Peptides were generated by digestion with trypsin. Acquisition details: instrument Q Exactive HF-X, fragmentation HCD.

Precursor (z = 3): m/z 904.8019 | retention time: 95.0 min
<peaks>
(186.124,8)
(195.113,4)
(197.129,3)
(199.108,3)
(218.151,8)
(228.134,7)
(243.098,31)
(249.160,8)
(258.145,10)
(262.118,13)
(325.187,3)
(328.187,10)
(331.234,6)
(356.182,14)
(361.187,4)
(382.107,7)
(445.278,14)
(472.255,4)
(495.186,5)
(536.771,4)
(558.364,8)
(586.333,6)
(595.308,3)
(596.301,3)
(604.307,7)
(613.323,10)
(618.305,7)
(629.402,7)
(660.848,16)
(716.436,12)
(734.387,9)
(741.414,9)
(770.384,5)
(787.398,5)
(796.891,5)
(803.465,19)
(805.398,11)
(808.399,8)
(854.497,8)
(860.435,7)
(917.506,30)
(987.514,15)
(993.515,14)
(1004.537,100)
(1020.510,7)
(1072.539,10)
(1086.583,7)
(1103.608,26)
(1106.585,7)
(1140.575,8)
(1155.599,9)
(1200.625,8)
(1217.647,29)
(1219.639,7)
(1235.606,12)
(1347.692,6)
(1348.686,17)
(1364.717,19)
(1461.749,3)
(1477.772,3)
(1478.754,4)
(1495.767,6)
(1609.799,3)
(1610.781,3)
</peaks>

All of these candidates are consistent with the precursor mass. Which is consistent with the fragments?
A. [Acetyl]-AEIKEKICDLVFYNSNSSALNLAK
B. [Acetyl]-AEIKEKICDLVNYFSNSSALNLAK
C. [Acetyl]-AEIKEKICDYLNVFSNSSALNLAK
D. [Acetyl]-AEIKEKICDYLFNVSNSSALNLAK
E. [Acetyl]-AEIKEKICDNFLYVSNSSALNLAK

D, namely [Acetyl]-AEIKEKICDYLFNVSNSSALNLAK. b and y ions matched in the spectrum: 16 for A, 16 for B, 21 for C, 25 for D and 19 for E.

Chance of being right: 99%
Labelled peaks:
- y10, 1004.537
- b2, 243.098
- y9, 917.506
- y12, 1217.647
- y11, 1103.608
- y13, 1364.717
- y8, 803.465
- b11, 1348.686
- y10-NH3, 987.514
- b3, 356.182
- y4, 445.278
- FN internal, 262.118
- y7, 716.436
- b10, 1235.606
- b13(2+), 805.398
- b5, 613.323
- b9, 1072.539
- a3, 328.187
- KE internal, 258.145
- b6, 741.414
- y5, 558.364
- y2, 218.151
- y12-NH3, 1200.625
- b7, 854.497
- LN internal, 228.134
- b10(2+), 618.305
- CDY internal, 382.107
- y11-NH3, 1086.583
- y6, 629.402
- b12, 1495.767
- y3, 331.234
- y13-NH3, 1347.692
- b13-NH3(2+), 796.891
- FNV internal, 361.187
- b9(2+), 536.771
- b5-H2O, 595.308
- b13, 1609.799
- b5-NH3, 596.301